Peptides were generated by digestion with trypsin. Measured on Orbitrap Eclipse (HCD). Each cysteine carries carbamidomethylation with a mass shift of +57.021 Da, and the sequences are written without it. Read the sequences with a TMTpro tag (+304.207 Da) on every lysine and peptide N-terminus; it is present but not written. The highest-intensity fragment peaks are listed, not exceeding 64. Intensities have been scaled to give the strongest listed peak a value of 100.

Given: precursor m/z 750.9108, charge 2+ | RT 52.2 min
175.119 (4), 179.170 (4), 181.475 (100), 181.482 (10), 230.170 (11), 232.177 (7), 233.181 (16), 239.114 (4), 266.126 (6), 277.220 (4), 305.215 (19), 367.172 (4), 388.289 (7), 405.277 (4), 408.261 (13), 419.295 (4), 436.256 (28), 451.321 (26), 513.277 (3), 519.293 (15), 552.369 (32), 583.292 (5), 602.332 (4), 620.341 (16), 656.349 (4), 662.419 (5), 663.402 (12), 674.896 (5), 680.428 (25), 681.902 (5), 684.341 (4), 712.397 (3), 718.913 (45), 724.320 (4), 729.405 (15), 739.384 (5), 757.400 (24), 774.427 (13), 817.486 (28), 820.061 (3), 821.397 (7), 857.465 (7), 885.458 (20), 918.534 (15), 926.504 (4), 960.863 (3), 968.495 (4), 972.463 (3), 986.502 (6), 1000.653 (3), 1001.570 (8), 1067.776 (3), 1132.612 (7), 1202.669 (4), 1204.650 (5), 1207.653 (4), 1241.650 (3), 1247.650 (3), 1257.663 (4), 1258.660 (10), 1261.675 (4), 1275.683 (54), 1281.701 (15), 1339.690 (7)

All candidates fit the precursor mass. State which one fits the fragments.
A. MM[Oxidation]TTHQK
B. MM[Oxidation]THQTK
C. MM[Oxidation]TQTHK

B = MM[Oxidation]THQTK.

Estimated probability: 98%
Fragment matches: 718.913: parent-CH4SO^2, 552.369: y2, 817.486: y4, 436.256: b1, 451.321: y1, 680.428: y3, 757.400: b4-CH4SO, 885.458: b5-CH4SO, 305.215: tag ion, 620.341: b3-CH4SO, 918.534: y5, 519.293: b2-CH4SO, 408.261: a1, 663.402: y3-NH3, 1001.570: y6-CH4SO, 821.397: b4, 986.502: b6-CH4SO, 662.419: y3-H2O, 583.292: b2, 367.172: int. THQ, 656.349: a3, 684.341: b3